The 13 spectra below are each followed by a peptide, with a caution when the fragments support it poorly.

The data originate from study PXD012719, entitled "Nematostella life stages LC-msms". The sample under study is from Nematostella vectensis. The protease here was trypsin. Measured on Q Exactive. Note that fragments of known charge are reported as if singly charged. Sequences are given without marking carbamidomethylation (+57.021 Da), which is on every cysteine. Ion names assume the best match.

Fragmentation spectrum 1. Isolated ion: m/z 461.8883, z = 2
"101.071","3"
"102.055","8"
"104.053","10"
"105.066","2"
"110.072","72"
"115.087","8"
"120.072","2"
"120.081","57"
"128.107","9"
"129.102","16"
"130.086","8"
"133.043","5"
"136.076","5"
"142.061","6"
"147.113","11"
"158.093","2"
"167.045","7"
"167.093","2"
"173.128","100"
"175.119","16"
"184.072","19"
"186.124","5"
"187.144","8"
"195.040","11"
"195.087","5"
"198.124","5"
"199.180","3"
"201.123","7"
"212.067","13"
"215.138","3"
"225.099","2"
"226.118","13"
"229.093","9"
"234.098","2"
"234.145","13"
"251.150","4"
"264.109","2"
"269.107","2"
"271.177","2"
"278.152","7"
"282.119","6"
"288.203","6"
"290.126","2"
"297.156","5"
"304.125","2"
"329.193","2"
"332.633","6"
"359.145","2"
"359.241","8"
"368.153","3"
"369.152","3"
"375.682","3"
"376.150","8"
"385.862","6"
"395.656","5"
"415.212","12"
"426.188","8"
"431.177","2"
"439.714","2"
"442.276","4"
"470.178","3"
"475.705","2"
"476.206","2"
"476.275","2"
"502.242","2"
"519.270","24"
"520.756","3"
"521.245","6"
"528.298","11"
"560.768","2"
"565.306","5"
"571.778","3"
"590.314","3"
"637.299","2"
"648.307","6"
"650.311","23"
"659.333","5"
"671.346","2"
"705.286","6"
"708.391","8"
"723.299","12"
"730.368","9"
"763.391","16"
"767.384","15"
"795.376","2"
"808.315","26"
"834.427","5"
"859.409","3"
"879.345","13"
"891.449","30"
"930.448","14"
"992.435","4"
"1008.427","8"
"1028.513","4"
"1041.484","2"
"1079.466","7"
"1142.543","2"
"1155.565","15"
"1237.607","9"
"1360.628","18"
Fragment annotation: no assignments
Rank 1: no peptide assigned
Observed mass: 921.762 Da

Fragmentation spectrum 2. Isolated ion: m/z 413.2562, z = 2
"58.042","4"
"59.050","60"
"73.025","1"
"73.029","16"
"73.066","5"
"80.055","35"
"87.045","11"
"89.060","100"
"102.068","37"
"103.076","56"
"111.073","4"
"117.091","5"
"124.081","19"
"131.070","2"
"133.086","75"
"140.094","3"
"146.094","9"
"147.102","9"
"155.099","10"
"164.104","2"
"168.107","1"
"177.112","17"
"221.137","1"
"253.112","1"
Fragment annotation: no assignments
Rank 1: none found
Observed mass: 824.498 Da

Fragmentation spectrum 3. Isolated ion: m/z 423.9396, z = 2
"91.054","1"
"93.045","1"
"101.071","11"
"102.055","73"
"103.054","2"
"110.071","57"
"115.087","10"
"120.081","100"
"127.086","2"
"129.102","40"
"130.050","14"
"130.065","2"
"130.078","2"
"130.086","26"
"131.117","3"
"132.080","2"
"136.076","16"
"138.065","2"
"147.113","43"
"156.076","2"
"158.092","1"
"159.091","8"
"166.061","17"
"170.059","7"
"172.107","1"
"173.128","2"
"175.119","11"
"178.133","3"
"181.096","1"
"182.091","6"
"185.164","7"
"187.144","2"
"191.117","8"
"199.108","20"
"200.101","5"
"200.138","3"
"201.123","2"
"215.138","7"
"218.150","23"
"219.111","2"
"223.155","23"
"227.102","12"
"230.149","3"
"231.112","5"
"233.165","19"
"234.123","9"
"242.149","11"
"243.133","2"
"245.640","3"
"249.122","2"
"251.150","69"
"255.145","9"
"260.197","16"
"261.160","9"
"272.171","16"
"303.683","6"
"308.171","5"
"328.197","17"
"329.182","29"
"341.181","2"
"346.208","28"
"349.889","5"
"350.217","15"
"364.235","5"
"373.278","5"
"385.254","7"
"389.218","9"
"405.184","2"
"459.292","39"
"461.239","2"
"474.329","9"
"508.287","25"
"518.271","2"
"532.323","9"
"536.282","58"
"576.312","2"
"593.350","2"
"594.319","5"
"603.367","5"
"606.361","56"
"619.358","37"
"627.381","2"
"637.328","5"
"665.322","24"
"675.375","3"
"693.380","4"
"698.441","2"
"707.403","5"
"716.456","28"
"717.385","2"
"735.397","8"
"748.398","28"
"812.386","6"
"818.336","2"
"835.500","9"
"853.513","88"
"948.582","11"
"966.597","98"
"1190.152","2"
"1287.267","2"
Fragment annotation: no assignments
Rank 1: no peptide assigned
Observed mass: 845.865 Da

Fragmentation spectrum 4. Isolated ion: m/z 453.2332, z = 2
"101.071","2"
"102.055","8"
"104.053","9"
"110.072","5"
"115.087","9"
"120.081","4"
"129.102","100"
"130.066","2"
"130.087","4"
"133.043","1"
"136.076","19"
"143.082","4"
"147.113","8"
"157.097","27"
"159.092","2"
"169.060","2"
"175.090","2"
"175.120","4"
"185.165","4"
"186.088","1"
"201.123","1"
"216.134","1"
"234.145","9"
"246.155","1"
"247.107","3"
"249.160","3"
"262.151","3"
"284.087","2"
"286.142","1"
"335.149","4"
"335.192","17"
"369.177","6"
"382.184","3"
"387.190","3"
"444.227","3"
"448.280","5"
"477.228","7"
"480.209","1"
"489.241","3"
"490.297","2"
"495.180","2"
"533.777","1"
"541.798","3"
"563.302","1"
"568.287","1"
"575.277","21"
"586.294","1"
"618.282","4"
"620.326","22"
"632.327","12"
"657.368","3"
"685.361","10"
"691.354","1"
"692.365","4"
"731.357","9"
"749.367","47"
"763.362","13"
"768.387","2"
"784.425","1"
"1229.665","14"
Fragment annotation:
147.113 y1 +K
234.145 y2 +S
335.192 y3 +T
448.280 y4 +I
563.302 y5 +D
620.326 y6 +G
749.367 y7 +E
157.097 b2 +GV
286.142 b3 +E
130.087 y1-NH3
216.134 y2-H2O
731.357 y7-H2O
129.102 a2
444.227 precursor-H2O 2+
387.190 int(GDIT)
102.055 imm E
Rank 1: GVEGDITSK - 99%
Mods: none
Precursor error: +1.8 ppm
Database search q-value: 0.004
Species: Nematostella vectensis
Observed mass: 904.452 Da

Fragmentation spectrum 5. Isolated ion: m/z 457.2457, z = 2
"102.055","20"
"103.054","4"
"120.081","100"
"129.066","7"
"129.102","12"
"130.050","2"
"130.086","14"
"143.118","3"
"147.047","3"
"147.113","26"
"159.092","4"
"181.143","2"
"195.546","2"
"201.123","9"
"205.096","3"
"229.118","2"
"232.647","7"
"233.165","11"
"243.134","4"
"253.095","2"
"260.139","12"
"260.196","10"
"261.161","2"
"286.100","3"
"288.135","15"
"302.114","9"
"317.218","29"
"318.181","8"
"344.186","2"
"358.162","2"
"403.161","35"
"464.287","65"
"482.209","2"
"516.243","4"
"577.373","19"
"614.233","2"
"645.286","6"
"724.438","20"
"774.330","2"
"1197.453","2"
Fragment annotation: no assignments
Rank 1: unidentified
Observed mass: 912.477 Da

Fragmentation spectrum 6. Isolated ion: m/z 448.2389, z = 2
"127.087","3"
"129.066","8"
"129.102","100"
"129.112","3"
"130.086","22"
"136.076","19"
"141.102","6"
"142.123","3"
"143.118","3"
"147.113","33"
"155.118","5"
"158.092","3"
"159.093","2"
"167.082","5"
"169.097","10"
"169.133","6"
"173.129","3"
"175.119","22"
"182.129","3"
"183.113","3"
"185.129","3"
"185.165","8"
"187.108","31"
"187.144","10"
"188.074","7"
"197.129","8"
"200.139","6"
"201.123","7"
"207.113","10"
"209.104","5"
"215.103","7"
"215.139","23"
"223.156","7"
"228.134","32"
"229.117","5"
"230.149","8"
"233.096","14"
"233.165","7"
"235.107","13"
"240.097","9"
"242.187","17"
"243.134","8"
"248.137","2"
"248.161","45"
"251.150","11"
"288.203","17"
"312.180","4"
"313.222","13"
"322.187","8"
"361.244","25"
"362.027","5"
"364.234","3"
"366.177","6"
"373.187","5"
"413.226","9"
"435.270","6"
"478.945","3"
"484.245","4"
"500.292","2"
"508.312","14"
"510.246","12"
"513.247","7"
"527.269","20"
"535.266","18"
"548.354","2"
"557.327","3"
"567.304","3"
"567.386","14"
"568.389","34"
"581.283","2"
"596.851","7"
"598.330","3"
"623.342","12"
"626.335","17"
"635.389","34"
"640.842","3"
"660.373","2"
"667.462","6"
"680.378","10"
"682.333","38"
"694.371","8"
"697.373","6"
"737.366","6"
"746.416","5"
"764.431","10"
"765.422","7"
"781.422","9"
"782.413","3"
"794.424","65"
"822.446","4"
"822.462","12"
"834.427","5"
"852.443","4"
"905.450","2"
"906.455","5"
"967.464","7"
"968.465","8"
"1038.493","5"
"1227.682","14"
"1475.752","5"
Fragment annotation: no assignments
Rank 1: no confident match
Observed mass: 894.463 Da

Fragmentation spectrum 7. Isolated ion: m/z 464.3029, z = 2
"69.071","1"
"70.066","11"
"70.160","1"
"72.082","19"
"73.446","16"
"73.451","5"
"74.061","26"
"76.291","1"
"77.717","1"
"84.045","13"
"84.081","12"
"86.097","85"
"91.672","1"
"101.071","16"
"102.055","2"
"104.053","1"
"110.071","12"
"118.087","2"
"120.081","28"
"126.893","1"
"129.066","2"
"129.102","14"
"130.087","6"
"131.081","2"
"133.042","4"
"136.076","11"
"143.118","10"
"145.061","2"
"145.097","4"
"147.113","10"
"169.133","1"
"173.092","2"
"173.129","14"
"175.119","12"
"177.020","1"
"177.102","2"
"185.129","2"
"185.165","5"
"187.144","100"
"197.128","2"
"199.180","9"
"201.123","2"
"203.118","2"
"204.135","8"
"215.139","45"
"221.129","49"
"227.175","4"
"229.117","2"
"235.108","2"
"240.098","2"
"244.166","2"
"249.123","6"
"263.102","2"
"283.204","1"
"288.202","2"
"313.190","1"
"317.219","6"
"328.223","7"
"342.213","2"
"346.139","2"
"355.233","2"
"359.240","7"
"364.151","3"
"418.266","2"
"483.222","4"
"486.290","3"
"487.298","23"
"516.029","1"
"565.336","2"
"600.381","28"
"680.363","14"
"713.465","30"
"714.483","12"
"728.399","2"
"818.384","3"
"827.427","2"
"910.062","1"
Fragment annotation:
175.119 y1 +R
288.202 y2 +L
359.240 y3 +A
487.298 y4 +Q
600.381 y5 +L
713.465 y6 +L
215.139 b2 +TL
328.223 b3 +L
342.213 y3-NH3
197.128 b2-H2O
74.061 a1
187.144 a2
185.129 int(AL)
199.180 int(LL-CO)
227.175 int(LL)
355.233 int(LLQ)
84.045 imm Q-NH3
86.097 imm L/I
101.071 imm Q
Rank 1: TLLLQALR - 90%
Mods: none
Precursor error: -0.1 ppm
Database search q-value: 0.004
Species: Nematostella vectensis
Observed mass: 926.591 Da

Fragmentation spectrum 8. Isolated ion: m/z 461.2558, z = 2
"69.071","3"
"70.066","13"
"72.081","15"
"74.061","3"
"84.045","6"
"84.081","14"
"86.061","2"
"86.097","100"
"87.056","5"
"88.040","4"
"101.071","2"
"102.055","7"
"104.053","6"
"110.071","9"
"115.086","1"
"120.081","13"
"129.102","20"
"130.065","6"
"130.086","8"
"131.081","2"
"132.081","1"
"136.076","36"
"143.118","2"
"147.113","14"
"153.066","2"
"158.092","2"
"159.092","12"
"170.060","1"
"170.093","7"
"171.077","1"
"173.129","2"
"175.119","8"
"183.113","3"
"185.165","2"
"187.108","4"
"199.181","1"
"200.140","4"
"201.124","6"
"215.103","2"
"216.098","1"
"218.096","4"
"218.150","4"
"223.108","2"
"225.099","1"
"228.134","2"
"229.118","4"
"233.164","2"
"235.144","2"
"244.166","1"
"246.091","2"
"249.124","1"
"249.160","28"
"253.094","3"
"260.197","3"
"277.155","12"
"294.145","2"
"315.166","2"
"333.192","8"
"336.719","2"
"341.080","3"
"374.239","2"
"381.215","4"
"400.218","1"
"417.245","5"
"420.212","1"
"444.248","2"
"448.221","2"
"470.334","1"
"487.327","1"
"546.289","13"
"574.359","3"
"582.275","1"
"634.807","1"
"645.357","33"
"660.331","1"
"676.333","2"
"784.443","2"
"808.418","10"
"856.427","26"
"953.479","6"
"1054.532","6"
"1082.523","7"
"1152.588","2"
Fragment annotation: no assignments
Rank 1: unidentified
Observed mass: 920.497 Da

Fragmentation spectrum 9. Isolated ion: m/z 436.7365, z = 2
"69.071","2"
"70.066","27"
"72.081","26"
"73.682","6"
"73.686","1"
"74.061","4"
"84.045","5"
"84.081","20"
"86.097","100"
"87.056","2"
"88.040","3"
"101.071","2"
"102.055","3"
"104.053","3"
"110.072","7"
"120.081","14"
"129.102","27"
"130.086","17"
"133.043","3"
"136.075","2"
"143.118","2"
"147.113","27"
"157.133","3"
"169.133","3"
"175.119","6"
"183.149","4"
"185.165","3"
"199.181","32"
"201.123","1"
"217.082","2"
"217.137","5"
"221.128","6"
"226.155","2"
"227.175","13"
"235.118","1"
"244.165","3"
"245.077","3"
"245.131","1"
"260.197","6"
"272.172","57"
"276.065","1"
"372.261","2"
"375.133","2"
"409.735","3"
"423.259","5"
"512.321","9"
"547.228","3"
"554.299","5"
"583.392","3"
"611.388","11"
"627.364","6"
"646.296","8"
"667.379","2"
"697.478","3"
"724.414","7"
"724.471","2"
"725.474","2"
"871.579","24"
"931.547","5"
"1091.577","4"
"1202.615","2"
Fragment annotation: no assignments
Rank 1: unidentified
Observed mass: 871.458 Da

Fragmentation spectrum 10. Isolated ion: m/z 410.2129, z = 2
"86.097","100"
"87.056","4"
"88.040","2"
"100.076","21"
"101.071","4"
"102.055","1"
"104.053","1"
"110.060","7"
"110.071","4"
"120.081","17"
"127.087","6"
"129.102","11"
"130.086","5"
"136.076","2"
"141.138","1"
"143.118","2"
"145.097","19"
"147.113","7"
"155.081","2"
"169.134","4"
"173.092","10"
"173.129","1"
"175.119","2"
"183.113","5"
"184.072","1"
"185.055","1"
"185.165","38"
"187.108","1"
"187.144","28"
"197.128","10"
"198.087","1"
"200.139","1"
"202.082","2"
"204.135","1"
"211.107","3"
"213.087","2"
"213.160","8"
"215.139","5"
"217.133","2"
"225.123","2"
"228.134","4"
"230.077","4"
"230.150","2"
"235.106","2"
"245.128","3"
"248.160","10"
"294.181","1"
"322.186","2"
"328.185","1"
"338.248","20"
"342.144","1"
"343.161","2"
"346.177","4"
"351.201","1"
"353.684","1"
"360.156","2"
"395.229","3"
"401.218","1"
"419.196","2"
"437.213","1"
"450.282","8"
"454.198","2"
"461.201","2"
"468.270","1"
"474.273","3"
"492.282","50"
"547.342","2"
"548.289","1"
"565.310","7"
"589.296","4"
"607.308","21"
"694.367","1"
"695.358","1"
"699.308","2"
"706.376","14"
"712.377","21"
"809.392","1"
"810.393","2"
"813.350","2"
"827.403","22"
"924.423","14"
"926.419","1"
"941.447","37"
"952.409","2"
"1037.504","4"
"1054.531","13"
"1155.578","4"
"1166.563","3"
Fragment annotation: no assignments
Rank 1: not identified
Observed mass: 818.411 Da

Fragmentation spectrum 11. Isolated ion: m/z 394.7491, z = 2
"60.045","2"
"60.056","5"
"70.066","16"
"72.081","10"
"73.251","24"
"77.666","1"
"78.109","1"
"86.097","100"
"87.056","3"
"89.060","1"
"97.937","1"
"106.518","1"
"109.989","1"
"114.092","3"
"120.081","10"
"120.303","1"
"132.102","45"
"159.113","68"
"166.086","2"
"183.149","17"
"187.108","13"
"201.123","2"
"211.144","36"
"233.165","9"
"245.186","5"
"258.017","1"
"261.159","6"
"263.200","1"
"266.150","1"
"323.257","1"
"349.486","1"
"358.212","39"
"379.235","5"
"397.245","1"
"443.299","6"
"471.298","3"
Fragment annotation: no assignments
Rank 1: not identified
Observed mass: 787.484 Da

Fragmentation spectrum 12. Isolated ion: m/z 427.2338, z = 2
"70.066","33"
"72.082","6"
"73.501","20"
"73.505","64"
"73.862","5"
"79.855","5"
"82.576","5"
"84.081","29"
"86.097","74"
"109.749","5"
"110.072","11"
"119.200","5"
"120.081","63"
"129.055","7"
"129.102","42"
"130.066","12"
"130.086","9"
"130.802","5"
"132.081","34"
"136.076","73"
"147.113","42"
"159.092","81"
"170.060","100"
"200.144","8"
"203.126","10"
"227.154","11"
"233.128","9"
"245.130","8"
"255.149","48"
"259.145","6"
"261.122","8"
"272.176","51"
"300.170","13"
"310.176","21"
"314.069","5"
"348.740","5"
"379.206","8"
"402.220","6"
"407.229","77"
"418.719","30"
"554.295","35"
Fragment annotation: no assignments
Rank 1: no peptide assigned
Observed mass: 852.453 Da

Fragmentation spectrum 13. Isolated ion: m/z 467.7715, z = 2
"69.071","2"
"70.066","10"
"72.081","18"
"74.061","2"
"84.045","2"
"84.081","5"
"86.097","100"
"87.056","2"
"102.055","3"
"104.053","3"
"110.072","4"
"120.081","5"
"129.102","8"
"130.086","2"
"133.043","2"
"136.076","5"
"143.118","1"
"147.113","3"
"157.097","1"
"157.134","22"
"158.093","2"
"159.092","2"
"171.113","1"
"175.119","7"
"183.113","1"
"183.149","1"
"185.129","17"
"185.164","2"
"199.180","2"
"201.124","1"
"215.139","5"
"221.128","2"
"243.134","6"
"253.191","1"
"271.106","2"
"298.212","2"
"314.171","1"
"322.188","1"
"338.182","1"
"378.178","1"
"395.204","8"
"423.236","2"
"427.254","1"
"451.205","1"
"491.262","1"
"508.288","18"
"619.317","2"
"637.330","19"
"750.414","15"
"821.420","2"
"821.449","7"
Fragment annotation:
175.119 y1 +R
338.182 y2 +Y
395.204 y3 +G
508.288 y4 +L
637.330 y5 +E
750.414 y6 +I
821.449 y7 +A
185.129 b2 +LA
298.212 b3 +I
427.254 b4 +E
158.093 y1-NH3
378.178 y3-NH3
491.262 y4-NH3
619.317 y5-H2O
157.134 a2
143.118 int(LG-CO)
171.113 int(LG)
215.139 int(IE-CO)
243.134 int(IE)
314.171 int(AIE)
84.045 imm E-H2O
86.097 imm L/I
102.055 imm E
136.076 imm Y
Rank 1: LAIELGYR - 98%
Mods: none
Precursor error: +0.1 ppm
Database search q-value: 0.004
Species: Nematostella vectensis
Observed mass: 933.528 Da